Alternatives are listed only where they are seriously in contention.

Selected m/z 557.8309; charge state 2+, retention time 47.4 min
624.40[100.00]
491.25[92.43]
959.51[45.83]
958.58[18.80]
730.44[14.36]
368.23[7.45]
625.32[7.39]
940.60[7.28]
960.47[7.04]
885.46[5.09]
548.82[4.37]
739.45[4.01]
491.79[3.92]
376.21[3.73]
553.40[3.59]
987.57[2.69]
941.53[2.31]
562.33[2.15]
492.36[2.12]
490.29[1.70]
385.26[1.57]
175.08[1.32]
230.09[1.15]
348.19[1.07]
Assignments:
y1 +R: 175.08
y3 +PL: 385.26
y5 +PA: 553.40
y6 +A: 624.40
y7 +D: 739.45
b1 +[+304.2071]-A: 376.21
b2 +D: 491.25
b3 +A: 562.33
b5 +PA: 730.44
b7 +PL: 940.60
y3-NH3: 368.23
a1: 348.19
precursor-H2O^2: 548.82
y6+i: 625.32
b7+i: 941.53
Sequence: [+304.2071]-ADAPAPLR
Confidence: secure, 99%
Alternative assignments: none
PTMs: a TMTpro tag on the N-terminus | Calculated mass: 1113.6467 Da | Mass error: +0.5 ppm | Source protein: O-methyltransferase (KY5_6675, A0A291QJR9) | Position in protein: 88-95 | Taxon: Streptomyces formicae | Stretches of unproven order: P4-A5, P6-L7

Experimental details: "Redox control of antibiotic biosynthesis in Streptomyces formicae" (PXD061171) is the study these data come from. Taxon: Streptomyces formicae. Sample details: material: whole-cell biomass; medium: SFM agar; time: 5 days growth. enzyme=trypsin. Instrument used: Orbitrap Eclipse. Fragmentation used: CID. The fragment scans are low resolution (about ±0.5 m/z).